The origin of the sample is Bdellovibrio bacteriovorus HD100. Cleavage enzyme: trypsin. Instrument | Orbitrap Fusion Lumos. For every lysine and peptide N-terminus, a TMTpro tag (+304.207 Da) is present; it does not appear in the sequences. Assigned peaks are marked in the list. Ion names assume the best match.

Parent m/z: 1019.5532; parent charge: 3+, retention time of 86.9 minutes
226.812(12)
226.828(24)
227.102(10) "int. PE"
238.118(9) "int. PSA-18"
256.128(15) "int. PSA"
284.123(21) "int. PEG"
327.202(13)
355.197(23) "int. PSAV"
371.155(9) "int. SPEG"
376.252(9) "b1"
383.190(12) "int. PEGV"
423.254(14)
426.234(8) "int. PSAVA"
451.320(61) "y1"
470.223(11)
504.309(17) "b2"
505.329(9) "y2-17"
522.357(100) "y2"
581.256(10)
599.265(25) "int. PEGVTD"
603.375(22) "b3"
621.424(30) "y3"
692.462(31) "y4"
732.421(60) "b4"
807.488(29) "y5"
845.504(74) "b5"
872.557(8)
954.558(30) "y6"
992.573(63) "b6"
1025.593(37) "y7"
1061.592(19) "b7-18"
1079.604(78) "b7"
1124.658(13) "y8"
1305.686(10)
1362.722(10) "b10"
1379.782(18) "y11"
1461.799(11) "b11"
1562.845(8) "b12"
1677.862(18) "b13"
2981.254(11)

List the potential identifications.
AQVEIFSPEGVTDPSAVAFDAVAK
ID confidence: 99%
Other contenders: none

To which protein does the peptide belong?
Signal recognition particle receptor FtsY (ftsY, Q6MNR5), residues 255 to 278.